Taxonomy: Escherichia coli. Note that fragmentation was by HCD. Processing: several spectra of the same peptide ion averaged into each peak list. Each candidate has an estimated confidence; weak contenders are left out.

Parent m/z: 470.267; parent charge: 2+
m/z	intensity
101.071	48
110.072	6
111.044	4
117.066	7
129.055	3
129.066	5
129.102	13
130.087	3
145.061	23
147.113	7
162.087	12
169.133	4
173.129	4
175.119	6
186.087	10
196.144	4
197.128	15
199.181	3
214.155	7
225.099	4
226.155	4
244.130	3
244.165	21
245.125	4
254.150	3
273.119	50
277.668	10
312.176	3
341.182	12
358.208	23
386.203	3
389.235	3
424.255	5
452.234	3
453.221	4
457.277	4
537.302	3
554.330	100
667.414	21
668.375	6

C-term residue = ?
K, that is, lysine.

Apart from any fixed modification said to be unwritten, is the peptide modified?
Modifications to report: none.

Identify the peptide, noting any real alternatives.
SGQIPVNPK - 0.99

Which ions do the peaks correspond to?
{"imm. Q": 101.071, "a2": 117.066, "y1-H2O": 129.102, "y1-NH3": 130.087, "b2": 145.061, "y1": 147.113, "internal PV-CO": 169.133, "internal GQ": 186.087, "internal PV": 197.128, "y2-H2O": 226.155, "y2": 244.165, "a3": 245.125, "b3": 273.119, "y5 2+": 277.668, "y3-NH3": 341.182, "y3": 358.208, "b4": 386.203, "internal IPVN": 424.255, "y4": 457.277, "y5-NH3": 537.302, "y5": 554.330, "y6": 667.414}

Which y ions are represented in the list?
y1, y2, y3, y4, y5 and y6.

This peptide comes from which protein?
2-iminobutanoate/2-iminopropanoate deaminase (ridA, P0AF93), residues 30 to 38.

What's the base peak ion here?
The signal at m/z 554.330 corresponds to y5, namely the last 5 residues (PVNPK), charge 1+.